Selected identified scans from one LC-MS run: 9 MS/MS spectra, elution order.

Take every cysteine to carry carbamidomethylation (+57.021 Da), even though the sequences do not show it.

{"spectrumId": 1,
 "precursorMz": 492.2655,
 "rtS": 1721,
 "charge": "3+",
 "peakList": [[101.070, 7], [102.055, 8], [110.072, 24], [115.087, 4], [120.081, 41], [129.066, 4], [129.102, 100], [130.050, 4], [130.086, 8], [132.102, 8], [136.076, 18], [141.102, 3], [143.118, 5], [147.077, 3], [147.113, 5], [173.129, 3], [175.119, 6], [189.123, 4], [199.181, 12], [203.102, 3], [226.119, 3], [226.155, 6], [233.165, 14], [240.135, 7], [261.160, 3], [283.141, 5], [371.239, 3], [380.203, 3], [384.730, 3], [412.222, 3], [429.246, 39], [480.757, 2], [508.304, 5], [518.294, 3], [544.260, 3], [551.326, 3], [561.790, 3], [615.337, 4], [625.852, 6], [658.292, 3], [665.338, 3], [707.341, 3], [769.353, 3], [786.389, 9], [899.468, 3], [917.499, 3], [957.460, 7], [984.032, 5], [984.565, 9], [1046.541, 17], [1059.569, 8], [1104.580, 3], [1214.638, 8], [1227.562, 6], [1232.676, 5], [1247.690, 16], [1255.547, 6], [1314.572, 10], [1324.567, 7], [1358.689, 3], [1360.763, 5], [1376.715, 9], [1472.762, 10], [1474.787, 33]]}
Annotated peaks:
m/z 101.070: imm Q
m/z 110.072: imm H
m/z 120.081: imm F
m/z 129.102: y1-H2O
m/z 130.086: y1-NH3
m/z 136.076: imm Y
m/z 147.113: y1
m/z 233.165: a2
m/z 261.160: b2
m/z 283.141: int. PGQ
m/z 371.239: b3-H2O
m/z 380.203: int. KNH
m/z 384.730: b6 2+
m/z 412.222: y4-NH3
m/z 429.246: y4
m/z 508.304: int. KNHK
m/z 707.341: y6
m/z 1046.541: b8
m/z 1214.638: y10
m/z 1474.787: precursor
Rank 1: FLKNHKYDPGQK
Estimated confidence: fairly high
Mods: none | Chemical formula: C68H103N19O18 | Protein: Gastricsin (Pgc, Q9D7R7)

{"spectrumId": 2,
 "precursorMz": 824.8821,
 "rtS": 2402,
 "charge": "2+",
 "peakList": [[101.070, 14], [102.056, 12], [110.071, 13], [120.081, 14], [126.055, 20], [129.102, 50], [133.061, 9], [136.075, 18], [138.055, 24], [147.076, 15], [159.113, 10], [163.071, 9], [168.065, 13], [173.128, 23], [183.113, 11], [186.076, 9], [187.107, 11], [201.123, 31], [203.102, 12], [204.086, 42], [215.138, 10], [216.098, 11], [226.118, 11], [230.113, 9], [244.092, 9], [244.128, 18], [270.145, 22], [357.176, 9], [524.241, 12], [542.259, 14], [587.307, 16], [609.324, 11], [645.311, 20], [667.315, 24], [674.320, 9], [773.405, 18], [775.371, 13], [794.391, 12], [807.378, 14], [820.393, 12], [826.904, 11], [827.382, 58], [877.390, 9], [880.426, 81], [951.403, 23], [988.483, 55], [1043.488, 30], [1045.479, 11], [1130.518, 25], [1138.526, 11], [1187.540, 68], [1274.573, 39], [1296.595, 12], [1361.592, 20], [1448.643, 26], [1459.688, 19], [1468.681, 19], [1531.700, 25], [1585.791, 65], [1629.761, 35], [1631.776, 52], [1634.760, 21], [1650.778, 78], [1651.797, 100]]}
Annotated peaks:
m/z 120.081: imm F
m/z 136.075: imm Y
m/z 163.071: y2
m/z 173.128: a2
m/z 183.113: b2-H2O
m/z 201.123: b2
m/z 270.145: b3-H2O
m/z 357.176: b4-H2O
m/z 667.315: y7
m/z 880.426: y10
m/z 1043.488: y11
m/z 1130.518: y12
m/z 1187.540: y13
m/z 1274.573: y14
m/z 1448.643: y16
m/z 1468.681: b16-H2O
Rank 1: VTSSSGSYGGVRGGSFSG
Estimated confidence: high
Mods: none | Chemical formula: C68H105N21O27 | Protein: Keratin, type I cytoskeletal 19 (Krt19, P19001)

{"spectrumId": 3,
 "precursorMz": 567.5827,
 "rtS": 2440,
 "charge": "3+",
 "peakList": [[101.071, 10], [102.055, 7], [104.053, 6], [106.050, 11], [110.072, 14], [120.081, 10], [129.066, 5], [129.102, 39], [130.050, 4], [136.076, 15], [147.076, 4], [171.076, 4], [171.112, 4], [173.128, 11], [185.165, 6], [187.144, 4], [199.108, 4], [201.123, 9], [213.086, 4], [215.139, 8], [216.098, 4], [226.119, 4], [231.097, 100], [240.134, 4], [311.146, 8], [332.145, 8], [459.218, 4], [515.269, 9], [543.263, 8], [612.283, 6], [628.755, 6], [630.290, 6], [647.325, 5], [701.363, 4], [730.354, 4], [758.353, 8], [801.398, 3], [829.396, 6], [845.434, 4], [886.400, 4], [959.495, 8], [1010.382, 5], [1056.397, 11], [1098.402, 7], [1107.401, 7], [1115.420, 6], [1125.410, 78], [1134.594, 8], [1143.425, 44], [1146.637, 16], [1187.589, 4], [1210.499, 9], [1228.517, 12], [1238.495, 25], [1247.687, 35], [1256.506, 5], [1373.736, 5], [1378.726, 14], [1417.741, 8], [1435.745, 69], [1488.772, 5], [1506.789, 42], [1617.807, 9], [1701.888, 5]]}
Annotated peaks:
m/z 110.072: imm H
m/z 120.081: imm F
m/z 213.086: y2-H2O
m/z 231.097: y2
m/z 332.145: y3
m/z 628.755: b12 2+
m/z 1056.397: b10
m/z 1125.410: b11-H2O
m/z 1143.425: b11
m/z 1228.517: a12
m/z 1238.495: b12-H2O
m/z 1256.506: b12
Rank 1: DGSFHHTCGGSLITPD
Estimated confidence: fairly high
Mods: only the fixed ones | Chemical formula: C71H105N21O26S | Protein: Chymotrypsin-like elastase family member 3B (Cela3b, Q9CQ52)
Likely also present: GSNRGASQAGMTGYGRPRQIIS [z=4] - y1 106.050, b6 543.263, b7 630.290, b8 758.353, b9 829.396, y10 1146.637, y11 1247.687, y12 1378.726, y13 1435.745, y14 1506.789

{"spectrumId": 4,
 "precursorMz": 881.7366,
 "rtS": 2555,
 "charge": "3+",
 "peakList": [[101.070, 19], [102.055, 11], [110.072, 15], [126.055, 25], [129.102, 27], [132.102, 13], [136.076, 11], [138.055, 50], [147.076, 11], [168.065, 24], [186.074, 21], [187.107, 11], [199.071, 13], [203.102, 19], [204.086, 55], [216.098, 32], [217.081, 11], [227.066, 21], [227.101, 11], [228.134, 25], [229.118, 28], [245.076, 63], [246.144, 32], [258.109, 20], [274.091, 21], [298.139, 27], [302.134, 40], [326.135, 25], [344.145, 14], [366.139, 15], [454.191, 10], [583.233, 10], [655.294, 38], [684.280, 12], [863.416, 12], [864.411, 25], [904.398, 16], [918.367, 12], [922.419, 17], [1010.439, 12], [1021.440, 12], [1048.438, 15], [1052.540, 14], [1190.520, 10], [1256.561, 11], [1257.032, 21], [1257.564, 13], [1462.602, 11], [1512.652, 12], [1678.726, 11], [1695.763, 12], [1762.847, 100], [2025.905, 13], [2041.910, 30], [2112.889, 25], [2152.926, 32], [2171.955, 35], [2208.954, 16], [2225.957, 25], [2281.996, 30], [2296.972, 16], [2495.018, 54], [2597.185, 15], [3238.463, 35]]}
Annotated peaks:
m/z 101.070: imm Q
m/z 102.055: a1
m/z 110.072: imm H
m/z 132.102: y1
m/z 217.081: a2
m/z 227.066: b2-H2O
m/z 228.134: y2-H2O
m/z 229.118: y2-NH3
m/z 245.076: b2
m/z 246.144: y2
m/z 326.135: b3-H2O
m/z 344.145: b3
m/z 454.191: b4-H2O
m/z 583.233: b5-H2O
m/z 684.280: b6-H2O
m/z 863.416: y16 2+
m/z 918.367: b8
m/z 1048.438: b19-NH3 2+
m/z 1052.540: y10
m/z 1190.520: b22-H2O 2+
m/z 1256.561: b23 2+
m/z 1257.564: y23 2+
m/z 2025.905: y19-NH3
m/z 2112.889: b19
m/z 2208.954: b20-NH3
m/z 2225.957: b20
m/z 2296.972: b21
Rank 1: EDVQETDTSQKDQSPASHEIATNL
Estimated confidence: fairly high
Mods: none | Chemical formula: C107H171N31O47

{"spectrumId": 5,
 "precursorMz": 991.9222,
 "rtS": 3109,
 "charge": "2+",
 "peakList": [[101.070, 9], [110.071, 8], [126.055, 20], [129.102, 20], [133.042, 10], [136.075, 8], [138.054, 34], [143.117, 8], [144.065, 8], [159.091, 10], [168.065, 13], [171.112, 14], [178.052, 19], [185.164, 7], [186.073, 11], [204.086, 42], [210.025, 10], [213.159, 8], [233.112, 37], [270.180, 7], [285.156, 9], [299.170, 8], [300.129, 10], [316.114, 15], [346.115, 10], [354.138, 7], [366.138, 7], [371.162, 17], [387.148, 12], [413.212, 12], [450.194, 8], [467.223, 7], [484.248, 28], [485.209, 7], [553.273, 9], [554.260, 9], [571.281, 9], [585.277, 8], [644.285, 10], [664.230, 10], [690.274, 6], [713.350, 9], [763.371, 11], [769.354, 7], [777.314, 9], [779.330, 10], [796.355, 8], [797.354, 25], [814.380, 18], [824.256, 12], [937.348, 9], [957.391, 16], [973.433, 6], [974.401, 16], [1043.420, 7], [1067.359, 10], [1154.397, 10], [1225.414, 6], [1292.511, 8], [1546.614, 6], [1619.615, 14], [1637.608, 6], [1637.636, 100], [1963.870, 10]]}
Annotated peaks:
m/z 101.070: imm Q
m/z 133.042: imm C(cam)
m/z 143.117: a2
m/z 159.091: imm W
m/z 171.112: b2
m/z 185.164: int. IV-CO
m/z 213.159: int. IV
m/z 233.112: y2
m/z 270.180: int. GIV
m/z 285.156: b3
m/z 299.170: int. QGI
m/z 300.129: int. GNQ
m/z 346.115: int. GCQ
m/z 371.162: int. GNQA
m/z 413.212: b4
m/z 467.223: b5-NH3
m/z 484.248: b5
m/z 553.273: b6-H2O
m/z 554.260: b6-NH3
m/z 571.281: b6
m/z 797.354: b8-NH3
m/z 814.380: b8
m/z 957.391: b9-NH3
m/z 974.401: b9
m/z 1619.615: b16-H2O
m/z 1637.636: b16
Rank 1: IGNQASGWCSSSGCQGIVD
Estimated confidence: high
Mods: only the fixed ones | Chemical formula: C79H123N25O31S2 | Protein: Gastricsin (Pgc, Q9D7R7)

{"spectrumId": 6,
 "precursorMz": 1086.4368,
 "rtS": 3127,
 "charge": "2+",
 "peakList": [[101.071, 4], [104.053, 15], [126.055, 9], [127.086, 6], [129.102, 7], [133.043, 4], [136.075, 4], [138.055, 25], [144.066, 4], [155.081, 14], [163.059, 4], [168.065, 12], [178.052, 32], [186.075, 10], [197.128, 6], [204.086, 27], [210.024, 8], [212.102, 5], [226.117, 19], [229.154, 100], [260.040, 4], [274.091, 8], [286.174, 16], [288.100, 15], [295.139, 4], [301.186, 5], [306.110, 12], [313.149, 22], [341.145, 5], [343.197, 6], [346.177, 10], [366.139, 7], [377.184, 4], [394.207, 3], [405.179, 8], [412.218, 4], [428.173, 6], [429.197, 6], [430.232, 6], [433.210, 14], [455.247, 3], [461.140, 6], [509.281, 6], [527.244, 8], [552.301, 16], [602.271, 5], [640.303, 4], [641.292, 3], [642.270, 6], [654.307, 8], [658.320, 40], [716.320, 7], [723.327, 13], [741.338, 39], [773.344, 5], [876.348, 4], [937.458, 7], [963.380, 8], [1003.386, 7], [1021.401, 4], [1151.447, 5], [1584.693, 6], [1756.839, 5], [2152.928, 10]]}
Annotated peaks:
m/z 104.053: imm M
m/z 133.043: imm C(cam)
m/z 212.102: int. GGP
m/z 229.154: y2
m/z 286.174: y3
m/z 288.100: b3-H2O
m/z 306.110: b3
m/z 343.197: y4
m/z 377.184: a4
m/z 405.179: b4
m/z 412.218: y5-H2O
m/z 430.232: y5
m/z 527.244: y6-H2O
m/z 602.271: y7
m/z 716.320: y8
m/z 876.348: y9
m/z 963.380: y10
m/z 1003.386: b11-H2O
m/z 1021.401: b11
m/z 1151.447: y12
Rank 1: SSMVCAGGDGVTSSCNGDSGGPL
Estimated confidence: high
Mods: only the fixed ones | Chemical formula: C82H134N26O37S3 | Protein: Chymotrypsin-like elastase family member 2A (Cela2a, P05208)

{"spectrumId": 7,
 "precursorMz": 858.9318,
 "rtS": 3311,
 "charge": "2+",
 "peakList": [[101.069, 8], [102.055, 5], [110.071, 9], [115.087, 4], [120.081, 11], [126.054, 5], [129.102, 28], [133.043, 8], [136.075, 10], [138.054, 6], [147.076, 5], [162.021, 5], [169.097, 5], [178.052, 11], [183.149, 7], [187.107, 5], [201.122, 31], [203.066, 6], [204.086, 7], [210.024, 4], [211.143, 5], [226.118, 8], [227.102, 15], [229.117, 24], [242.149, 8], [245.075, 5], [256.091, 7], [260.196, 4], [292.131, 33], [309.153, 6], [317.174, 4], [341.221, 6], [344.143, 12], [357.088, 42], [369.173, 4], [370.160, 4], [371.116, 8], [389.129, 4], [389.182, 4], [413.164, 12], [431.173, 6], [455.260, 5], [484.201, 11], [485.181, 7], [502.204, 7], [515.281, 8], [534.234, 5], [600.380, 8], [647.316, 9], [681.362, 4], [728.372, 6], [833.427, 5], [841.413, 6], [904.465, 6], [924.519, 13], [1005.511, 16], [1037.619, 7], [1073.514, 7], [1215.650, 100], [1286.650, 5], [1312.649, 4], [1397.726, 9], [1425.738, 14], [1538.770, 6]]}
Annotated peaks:
m/z 133.043: imm C(cam)
m/z 169.097: int. AP
m/z 183.149: int. PI-CO
m/z 201.122: a2
m/z 203.066: int. DS
m/z 211.143: int. PI
m/z 229.117: b2
m/z 292.131: y2
m/z 344.143: b3
m/z 413.164: b4-H2O
m/z 431.173: b4
m/z 484.201: b5-H2O
m/z 833.427: y7
m/z 904.465: y8
m/z 1005.511: y9
m/z 1215.650: y11
m/z 1312.649: b13
m/z 1397.726: a14
m/z 1425.738: b14
Rank 1: DIDSAPITARNTGIIC
Estimated confidence: high
Mods: only the fixed ones | Chemical formula: C71H121N21O26S | Protein: Pyruvate kinase PKM (Pkm, P52480)

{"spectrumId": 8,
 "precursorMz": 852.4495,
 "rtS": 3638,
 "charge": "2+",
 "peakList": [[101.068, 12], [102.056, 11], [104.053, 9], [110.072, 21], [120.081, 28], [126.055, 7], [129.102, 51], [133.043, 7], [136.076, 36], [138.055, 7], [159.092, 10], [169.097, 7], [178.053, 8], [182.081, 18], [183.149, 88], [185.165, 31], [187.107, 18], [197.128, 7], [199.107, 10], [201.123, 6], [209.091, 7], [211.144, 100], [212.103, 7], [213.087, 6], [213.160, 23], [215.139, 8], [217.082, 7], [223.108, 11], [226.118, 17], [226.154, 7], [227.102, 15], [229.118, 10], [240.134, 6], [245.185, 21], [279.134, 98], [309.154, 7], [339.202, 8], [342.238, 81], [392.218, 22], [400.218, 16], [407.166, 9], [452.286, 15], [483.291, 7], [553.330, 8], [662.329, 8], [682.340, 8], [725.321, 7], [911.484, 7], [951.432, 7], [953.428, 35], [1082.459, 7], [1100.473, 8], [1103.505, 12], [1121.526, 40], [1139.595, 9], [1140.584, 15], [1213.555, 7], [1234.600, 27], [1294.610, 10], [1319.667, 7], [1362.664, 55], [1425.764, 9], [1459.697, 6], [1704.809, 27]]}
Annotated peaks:
m/z 110.072: imm H
m/z 201.123: a2
m/z 229.118: b2
m/z 245.185: y2
m/z 339.202: int. LQP
m/z 342.238: y3
m/z 452.286: y4-H2O
m/z 953.428: b9
m/z 1103.505: b11-H2O
m/z 1121.526: b11
m/z 1234.600: b12
m/z 1362.664: b13
m/z 1459.697: b14
Rank 1: IDTATAQHDPALQPLL
Estimated confidence: fairly high
Mods: none | Chemical formula: C75H122N20O25

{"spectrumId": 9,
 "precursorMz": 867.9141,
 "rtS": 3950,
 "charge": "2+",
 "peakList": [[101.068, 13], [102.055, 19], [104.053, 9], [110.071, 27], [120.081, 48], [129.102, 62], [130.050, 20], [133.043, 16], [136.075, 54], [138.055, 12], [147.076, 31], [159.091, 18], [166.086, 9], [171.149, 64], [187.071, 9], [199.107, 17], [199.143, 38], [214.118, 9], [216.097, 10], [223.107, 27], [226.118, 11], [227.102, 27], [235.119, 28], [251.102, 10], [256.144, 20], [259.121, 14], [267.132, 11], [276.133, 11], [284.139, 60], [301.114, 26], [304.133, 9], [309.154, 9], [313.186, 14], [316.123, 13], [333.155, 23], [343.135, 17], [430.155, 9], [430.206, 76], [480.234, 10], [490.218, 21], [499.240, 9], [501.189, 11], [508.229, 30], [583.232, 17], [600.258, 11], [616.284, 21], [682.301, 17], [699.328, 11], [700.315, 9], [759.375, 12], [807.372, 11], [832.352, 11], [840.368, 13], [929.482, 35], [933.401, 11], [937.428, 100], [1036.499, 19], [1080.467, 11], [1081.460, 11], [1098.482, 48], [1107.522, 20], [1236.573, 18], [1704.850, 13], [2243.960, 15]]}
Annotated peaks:
m/z 102.055: imm E
m/z 110.071: imm H
m/z 130.050: y1-NH3
m/z 147.076: y1
m/z 159.091: imm W
m/z 171.149: a2
m/z 199.143: b2
m/z 301.114: int. NGE
m/z 313.186: b3
m/z 333.155: y2
m/z 430.155: int. NGEE
m/z 430.206: y3
m/z 508.229: int. PHSW
m/z 616.284: y4
m/z 682.301: b7-NH3
m/z 699.328: b7
m/z 840.368: y6
m/z 937.428: y7
m/z 1036.499: y8
m/z 1107.522: y9
m/z 1236.573: y10
Rank 1: VVNGEEAVPHSWPWQ
Estimated confidence: high
Mods: none | Chemical formula: C80H111N21O23

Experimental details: Organism(s): Mus musculus. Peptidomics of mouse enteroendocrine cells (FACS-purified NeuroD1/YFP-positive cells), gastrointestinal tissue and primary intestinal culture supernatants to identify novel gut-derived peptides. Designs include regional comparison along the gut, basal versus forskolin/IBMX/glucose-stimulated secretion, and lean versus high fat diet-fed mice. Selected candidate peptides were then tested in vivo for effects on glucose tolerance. The experiment did not involve protease digestion of the sample. The mass spectrometer used for acquisition was Q Exactive.